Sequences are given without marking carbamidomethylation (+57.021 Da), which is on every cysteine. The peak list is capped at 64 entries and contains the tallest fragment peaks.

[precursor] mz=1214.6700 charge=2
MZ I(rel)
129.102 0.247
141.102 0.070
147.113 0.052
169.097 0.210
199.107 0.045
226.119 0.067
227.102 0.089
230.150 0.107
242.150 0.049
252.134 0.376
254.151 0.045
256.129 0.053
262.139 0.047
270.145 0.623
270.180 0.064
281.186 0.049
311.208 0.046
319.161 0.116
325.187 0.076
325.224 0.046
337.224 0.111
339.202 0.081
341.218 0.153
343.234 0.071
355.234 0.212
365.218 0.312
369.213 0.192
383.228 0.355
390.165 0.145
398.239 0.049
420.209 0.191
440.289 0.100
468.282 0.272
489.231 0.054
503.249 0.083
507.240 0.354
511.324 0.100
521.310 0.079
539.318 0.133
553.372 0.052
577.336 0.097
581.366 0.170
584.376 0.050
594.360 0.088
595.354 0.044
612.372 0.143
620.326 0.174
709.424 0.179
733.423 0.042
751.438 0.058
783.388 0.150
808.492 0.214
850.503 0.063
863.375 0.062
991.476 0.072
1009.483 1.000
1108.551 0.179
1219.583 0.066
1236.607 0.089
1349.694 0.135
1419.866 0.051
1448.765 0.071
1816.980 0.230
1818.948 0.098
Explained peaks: 147.113: y1, 262.139: y2, 319.161: y3, 420.209: y4, 507.240: y5, 620.326: y6, 783.388: y7, 1009.483: y9, 1108.551: y10, 1236.607: y11, 1349.694: y12, 1448.765: y13, 1816.980: y17, 230.150: b2, 398.239: b4, 612.372: b6, 709.424: b7, 1419.866: b14, 129.102: y1-H2O, 489.231: y5-H2O, 991.476: y9-H2O, 1219.583: y11-NH3, 594.360: b6-H2O, 584.376: a6, 141.102: int PA-CO, 169.097: int PA, 199.107: int PT, 227.102: int PE, 242.150: int IQ, 252.134: int PAT-H2O, 256.129: int PTG, 270.145: int PAT, 270.180: int GLV, 325.187: int QVP, 341.218: int VIQ, 369.213: int LPTG, 383.228: int PATL, 390.165: int PEY, 440.289: int VIQV, 468.282: int PTGLV, 503.249: int PEYL, 581.366: int PTGLVI
Suggested sequence: TKPATLPTGLVIQVPEYLSTGDK - confident
Modified residues: none; Formula: C110H182N26O35; Error: -0.3 ppm; Intensity explained: 77%; Bond coverage: 16 of 22; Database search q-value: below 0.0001; Taxon: Proteus mirabilis; Order not fixed by the main ion series: T1-K2, P3-A4, T5-L6, T8-L10, P15-E16

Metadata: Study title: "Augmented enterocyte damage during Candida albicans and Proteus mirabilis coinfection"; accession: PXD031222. Organisms in this study: Candida albicans and Proteus mirabilis HI4320. Proteolytic enzyme: trypsin. Acquisition was done on Q Exactive HF.